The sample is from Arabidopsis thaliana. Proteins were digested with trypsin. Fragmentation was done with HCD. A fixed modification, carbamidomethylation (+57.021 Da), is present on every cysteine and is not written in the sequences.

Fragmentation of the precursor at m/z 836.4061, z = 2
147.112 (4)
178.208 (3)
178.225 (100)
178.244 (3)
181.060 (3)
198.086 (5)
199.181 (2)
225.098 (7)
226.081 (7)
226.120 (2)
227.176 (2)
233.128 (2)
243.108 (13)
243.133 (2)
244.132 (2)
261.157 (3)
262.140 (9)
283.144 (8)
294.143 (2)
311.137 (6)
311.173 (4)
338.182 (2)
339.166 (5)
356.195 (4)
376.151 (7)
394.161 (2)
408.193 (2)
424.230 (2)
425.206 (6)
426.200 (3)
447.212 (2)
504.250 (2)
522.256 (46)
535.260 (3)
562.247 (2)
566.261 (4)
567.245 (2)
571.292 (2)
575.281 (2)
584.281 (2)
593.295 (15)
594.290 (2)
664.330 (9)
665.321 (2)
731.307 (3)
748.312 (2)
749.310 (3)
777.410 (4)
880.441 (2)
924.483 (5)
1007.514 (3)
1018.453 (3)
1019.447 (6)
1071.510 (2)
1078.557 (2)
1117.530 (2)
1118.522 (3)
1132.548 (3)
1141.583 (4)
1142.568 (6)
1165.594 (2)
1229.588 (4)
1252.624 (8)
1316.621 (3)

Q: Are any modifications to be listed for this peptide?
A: Yes, this peptide has oxidation on M7.

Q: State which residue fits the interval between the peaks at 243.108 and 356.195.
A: The difference is 113.087, which corresponds to leucine or isoleucine (L/I), residue mass 113.084.

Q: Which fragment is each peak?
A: 147.112 (y1) | 225.098 (b2-H2O) | 226.081 (b2-NH3) | 243.108 (b2) | 244.132 (y2-H2O) | 262.140 (y2) | 338.182 (b3-H2O) | 339.166 (b3-NH3) | 356.195 (b3) | 376.151 (internal PYD) | 408.193 (internal M[Oxidation]FL) | 425.206 (y3) | 426.200 (b4-NH3) | 504.250 (y4-H2O) | 522.256 (y4) | 575.281 (y5-H2O) | 593.295 (y5) | 664.330 (y6) | 731.307 (b7-NH3) | 777.410 (y7) | 924.483 (y8) | 1007.514 (y9-CH4SO) | 1071.510 (y9) | 1078.557 (y10-CH4SO) | 1132.548 (b11-H2O) | 1142.568 (y10) | 1165.594 (y11-CH4SO) | 1229.588 (y11) | 1252.624 (y12-CH4SO) | 1316.621 (y12)

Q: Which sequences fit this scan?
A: QNISSAM[Oxidation]FLAAPYDK
Probability: 0.99

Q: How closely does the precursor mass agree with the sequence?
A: The m/z calculates to 836.4060, so the error is +0.1 ppm.

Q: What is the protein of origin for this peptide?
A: Nucleolar protein (At1g63810, Q0WVM5), residues 841 to 855; it is shared, with other genes numbering 5.

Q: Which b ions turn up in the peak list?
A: b2 and b3.

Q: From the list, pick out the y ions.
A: y1, y2, y3, y4, y5, y6, y7, y8, y9, y10, y11 and y12.